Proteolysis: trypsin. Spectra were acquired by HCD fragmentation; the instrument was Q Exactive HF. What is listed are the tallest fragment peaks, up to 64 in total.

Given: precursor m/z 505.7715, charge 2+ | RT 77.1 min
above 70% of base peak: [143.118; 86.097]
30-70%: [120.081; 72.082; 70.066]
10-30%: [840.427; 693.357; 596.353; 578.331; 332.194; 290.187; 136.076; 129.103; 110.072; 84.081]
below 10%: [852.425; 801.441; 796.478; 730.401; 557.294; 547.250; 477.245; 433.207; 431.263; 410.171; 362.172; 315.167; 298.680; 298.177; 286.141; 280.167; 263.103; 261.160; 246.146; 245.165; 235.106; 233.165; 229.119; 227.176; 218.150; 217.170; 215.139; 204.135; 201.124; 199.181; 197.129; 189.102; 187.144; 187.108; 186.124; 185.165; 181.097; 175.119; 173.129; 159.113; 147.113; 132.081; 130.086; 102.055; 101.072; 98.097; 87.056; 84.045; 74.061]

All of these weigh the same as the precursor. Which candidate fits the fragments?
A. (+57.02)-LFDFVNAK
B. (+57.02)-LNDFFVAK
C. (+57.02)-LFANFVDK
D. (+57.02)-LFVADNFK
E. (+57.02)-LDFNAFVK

Which one? A, (+57.02)-LFDFVNAK. In terms of matched b and y ions, the counts are 8 for A, 4 for B, 3 for C, 3 for D and 6 for E.

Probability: 90%
Identified fragments: imm(V) = 72.082, imm(K-NH3) = 84.081, imm(L/I) = 86.097, imm(N) = 87.056, imm(F) = 120.081, y1-H2O = 129.103, y1-NH3 = 130.086, a1 = 143.118, y1 = 147.113, y2-NH3 = 201.124, y2 = 218.150, int(FD-CO) = 235.106, int(FD) = 263.103, a2 = 290.187, y3-NH3 = 315.167, y3 = 332.194, int(DFV) = 362.172, int(FDF) = 410.171, y4 = 431.263, b3 = 433.207, y5 = 578.331, y6 = 693.357, y7 = 840.427